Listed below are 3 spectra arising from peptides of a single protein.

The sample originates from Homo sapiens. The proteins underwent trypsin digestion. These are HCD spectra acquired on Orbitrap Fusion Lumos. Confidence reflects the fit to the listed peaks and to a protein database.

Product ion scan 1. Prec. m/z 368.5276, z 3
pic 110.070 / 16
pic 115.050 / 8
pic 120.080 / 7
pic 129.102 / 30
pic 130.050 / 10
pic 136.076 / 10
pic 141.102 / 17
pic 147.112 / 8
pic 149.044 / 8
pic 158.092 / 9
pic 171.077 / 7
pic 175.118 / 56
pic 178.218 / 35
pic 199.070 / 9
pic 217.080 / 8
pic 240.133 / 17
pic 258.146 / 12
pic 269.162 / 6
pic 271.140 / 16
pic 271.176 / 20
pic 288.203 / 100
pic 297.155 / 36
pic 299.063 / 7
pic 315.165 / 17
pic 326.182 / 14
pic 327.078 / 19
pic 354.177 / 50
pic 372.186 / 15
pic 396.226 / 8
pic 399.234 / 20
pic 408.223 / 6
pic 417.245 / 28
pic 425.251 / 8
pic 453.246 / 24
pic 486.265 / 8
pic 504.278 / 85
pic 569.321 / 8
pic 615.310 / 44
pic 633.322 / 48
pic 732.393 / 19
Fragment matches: {"y1-NH3": 158.092, "y1": 175.118, "int ES-H2O": 199.070, "int ES": 217.080, "y2-NH3": 271.176, "y2": 288.203, "b2-H2O": 354.177, "b2": 372.186, "y3-H2O": 399.234, "y3": 417.245, "b3-H2O": 453.246, "y4-H2O": 486.265, "y4": 504.278, "y5-H2O": 615.310, "y5": 633.322, "y6": 732.393}
Plausible peptides: {"EK(+114.04)VESELR": "99%"}

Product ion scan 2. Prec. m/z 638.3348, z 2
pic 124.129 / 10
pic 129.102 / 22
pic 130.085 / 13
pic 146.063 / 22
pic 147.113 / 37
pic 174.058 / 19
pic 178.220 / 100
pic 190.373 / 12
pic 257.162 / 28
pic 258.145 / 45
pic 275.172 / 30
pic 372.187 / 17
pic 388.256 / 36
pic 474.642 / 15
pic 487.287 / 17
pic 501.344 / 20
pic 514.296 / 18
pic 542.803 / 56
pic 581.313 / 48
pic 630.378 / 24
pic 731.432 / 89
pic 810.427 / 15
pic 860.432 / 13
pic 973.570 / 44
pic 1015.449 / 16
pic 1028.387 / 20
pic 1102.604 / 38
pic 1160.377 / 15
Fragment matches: {"y1-H2O": 129.102, "y1-NH3": 130.085, "a1": 146.063, "y1": 147.113, "b1": 174.058, "y2-H2O": 257.162, "y2-NH3": 258.145, "y2": 275.172, "int EK(+114.04)": 372.187, "y3": 388.256, "y7(2+)": 487.287, "y4": 501.344, "y8-H2O(2+)": 542.803, "y5": 630.378, "y6": 731.432, "y7": 973.570, "y8": 1102.604}
Plausible peptides: {"(+42.01)-MEK(+114.04)TELIQK": "99%"}

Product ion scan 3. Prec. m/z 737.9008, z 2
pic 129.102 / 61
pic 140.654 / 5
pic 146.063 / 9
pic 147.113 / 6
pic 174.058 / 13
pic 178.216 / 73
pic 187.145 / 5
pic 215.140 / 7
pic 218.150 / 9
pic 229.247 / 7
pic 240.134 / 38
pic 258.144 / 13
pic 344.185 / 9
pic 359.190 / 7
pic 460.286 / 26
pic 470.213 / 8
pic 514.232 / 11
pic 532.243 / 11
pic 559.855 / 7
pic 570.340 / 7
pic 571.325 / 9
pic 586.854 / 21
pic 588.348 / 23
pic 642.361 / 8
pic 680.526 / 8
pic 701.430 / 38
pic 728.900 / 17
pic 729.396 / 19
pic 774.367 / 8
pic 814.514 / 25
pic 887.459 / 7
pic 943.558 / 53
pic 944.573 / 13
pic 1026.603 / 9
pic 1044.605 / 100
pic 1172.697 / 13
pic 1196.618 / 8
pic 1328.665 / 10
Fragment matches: {"y1-H2O": 129.102, "a1": 146.063, "y1": 147.113, "b1": 174.058, "y2": 218.150, "int EK-H2O": 240.134, "int EK": 258.144, "int EKT": 359.190, "y3": 460.286, "b4-H2O": 514.232, "b4": 532.243, "y4-H2O": 570.340, "y4-NH3": 571.325, "y9(2+)": 586.854, "y4": 588.348, "y5": 701.430, "parent-H2O(2+)": 728.900, "parent-H2O(2+) isotope": 729.396, "b6": 774.367, "y6": 814.514, "b7": 887.459, "y7": 943.558, "y8-H2O": 1026.603, "y8": 1044.605, "y9": 1172.697}
Plausible peptides: {"(+42.01)-MEKTELIQK(+114.04)AK": "99%"}

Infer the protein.
14-3-3 protein theta (YWHAQ, P27348).

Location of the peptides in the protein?
MEKTELIQK (1-9), MEKTELIQKAK (1-11), EKVESELR (84-91).

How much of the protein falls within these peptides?
Coverage = 19/245 residues = 8%.